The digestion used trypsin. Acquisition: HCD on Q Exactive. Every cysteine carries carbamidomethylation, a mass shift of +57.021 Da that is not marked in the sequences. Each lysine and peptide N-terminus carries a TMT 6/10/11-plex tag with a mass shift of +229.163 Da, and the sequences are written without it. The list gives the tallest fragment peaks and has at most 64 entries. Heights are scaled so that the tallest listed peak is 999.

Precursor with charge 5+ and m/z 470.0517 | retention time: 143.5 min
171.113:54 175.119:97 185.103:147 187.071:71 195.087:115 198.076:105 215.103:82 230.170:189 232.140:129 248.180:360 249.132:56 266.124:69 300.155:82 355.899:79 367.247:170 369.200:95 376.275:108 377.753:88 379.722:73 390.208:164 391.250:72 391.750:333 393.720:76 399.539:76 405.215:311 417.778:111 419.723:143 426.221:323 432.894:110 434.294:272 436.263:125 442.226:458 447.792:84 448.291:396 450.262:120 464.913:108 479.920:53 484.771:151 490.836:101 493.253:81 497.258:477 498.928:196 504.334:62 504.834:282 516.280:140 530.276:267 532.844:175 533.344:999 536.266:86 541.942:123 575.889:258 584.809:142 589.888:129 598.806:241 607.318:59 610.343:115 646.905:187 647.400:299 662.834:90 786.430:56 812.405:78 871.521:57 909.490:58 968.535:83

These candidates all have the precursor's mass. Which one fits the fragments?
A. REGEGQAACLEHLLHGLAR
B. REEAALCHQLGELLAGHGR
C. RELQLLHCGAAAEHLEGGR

Candidate B, REEAALCHQLGELLAGHGR.

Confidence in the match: 99%
Peaks accounted for:
- 175.119: y_1 +R
- 232.140: y_2 +G
- 369.200: y_3 +H
- 185.103: y_3 2+
- 426.221: y_4 +G
- 497.258: y_5 +A
- 249.132: y_5 2+
- 610.343: y_6 +L
- 909.490: y_9 +GEL
- 786.430: b_5
- 393.720: b_5 2+
- 450.262: b_6 2+ +L
- 530.276: b_7 2+ +C
- 598.806: b_8 2+ +H
- 399.539: b_8 3+
- 662.834: b_9 2+ +Q
- 442.226: b_9 3+
- 479.920: b_10 3+ +L
- 498.928: b_11 3+ +G
- 812.405: b_12 2+ +E
- 541.942: b_12 3+
- 266.124: int(AGH)
- 300.155: int(LGE)
- 230.170: intact tag